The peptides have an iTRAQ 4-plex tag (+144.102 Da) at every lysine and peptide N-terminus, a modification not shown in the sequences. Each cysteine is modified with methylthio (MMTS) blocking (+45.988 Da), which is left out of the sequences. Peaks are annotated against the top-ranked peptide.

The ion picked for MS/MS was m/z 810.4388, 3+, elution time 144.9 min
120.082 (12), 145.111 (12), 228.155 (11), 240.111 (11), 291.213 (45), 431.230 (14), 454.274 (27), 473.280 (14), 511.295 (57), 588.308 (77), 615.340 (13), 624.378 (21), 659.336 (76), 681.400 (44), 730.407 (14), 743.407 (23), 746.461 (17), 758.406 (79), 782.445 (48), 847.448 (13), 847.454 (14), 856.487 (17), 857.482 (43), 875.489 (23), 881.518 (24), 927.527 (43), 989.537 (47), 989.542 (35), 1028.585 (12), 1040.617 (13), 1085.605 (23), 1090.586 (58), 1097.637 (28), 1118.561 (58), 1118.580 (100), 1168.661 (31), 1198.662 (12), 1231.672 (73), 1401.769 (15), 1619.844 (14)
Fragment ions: y1 +K at 291.21, y2 +Y at 454.27, y3 +G at 511.30, y4 +L at 624.38, y5 +G at 681.40, y6 +T at 782.45, y7 +V at 881.52, y8 +F at 1028.59, y9 +G at 1085.61, b4 at 746.46, b6 +EN at 989.54, b7 +E at 1118.58, b8 +L at 1231.67, b10 +IG at 1401.77, b5-H2O at 857.48, a7 at 1090.59, imm(F) at 120.08
Candidate: IKSEENELIGFVTGLGYK [fairly confident]
PTMs: only the fixed ones
Elemental formula: C103[13C]9H181N24[15N]3O32
Monoisotopic mass: 2428.3579 Da
Precursor mass error: -26.0 ppm
Intensity explained: 50%
Cleavages seen: 13 of 17
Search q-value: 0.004
From protein: FkbM family methyltransferase (DN052_14750, A0A2W1KDK9)
Protein positions: 222-239
Species: Acidithiobacillus ferrooxidans
Neutral mass: 2428.295 Da

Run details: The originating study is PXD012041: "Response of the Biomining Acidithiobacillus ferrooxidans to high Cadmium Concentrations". The material is from Acidithiobacillus ferrooxidans ATCC 53993. The proteins had been digested by trypsin. Run on TripleTOF 5600.